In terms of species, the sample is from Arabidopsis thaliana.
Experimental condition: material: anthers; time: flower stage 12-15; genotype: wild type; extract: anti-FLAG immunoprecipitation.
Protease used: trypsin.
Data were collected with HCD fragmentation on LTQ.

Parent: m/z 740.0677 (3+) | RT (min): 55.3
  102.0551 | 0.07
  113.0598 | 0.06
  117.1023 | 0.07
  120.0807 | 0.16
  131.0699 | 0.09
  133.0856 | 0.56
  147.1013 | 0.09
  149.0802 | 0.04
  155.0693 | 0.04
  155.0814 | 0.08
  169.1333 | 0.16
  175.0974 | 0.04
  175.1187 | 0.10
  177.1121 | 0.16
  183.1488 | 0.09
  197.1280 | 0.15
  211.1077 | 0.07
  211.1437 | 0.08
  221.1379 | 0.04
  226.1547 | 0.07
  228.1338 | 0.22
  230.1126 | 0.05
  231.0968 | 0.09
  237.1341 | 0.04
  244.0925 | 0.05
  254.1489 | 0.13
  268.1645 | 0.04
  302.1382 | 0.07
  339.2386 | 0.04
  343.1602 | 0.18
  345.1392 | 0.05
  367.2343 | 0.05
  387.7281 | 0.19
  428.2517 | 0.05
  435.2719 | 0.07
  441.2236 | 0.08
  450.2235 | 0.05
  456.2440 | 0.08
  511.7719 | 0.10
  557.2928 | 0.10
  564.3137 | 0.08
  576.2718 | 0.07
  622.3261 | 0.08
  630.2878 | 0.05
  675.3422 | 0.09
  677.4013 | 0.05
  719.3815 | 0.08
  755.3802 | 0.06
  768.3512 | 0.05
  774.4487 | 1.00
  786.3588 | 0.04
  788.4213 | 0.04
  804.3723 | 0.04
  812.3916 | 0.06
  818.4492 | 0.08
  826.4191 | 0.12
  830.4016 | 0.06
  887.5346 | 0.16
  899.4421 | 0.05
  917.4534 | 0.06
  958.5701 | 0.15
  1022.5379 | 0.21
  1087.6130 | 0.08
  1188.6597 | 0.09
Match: VQDISSSSLLTEAIPLEFIR, high
Explained intensity: 48%; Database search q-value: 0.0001; Neutral mass: 2217.181 Da
Peak assignments:
774.4487	y6
228.1338	b2
387.7281	y6²⁺
343.1602	b3
120.0807	imm(F)
887.5346	y7
958.5701	y8
175.1187	y1
1188.6597	y10
183.1488	int IP-CO
231.0968	int TE
1087.6130	y9
456.2440	b4
564.3137	y4
211.1437	int IP
211.1077	b2-NH3
102.0551	imm(E)
435.2719	y3
917.4534	b9
244.0925	int QD
899.4421	b9-H2O
428.2517	a4
677.4013	y5
786.3588	b8-H2O
804.3723	b8